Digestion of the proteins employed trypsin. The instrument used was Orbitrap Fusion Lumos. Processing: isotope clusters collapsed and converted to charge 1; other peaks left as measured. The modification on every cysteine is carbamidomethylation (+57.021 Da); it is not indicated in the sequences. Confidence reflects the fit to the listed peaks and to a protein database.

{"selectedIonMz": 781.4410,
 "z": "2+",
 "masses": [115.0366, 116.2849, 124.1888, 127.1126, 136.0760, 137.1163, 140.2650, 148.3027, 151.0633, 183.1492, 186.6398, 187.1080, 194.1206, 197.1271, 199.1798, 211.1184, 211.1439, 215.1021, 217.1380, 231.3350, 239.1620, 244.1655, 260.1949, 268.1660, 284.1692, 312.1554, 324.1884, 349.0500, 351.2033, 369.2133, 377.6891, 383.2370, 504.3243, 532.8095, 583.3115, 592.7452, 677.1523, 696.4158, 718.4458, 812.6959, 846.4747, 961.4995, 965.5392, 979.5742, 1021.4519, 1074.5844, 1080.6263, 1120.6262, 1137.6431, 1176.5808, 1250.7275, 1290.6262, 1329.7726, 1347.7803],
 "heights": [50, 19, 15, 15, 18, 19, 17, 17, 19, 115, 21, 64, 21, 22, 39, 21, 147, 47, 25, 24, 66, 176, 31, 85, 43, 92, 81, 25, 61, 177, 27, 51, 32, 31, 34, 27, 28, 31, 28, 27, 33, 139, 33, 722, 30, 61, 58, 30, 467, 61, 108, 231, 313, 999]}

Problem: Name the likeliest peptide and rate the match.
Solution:
  DVPLGTPLCIIVEK(+8.01) (99%)

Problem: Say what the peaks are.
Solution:
  284.1692 y2+
  383.2370 y3+
  979.5742 y8+
  1080.6263 y9+
  1137.6431 y10+
  1250.7275 y11+
  1347.7803 y12+
  215.1021 b2+
  312.1554 b3+
  583.3115 b6+
  137.1163 y1-H2O+
  1120.6262 y10-NH3+
  1329.7726 y12-H2O+
  187.1080 a2+
  183.1492 internal PL-CO
  197.1271 internal VP
  211.1439 internal PL
  268.1660 internal PLG
  369.2133 internal PLGT
  696.4158 internal PLCIIV

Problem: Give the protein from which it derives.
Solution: Dihydrolipoyllysine-residue acetyltransferase component of pyruvate dehydrogenase complex, mitochondrial (DLAT, P10515), residues 283 to 296.

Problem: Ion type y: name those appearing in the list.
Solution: y2, y3, y8, y9, y10, y11 and y12.

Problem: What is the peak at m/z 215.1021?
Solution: m/z 215.1021 is b2+: the first 2 residues (DV), charge 1+.

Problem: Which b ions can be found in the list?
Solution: b2, b3 and b6.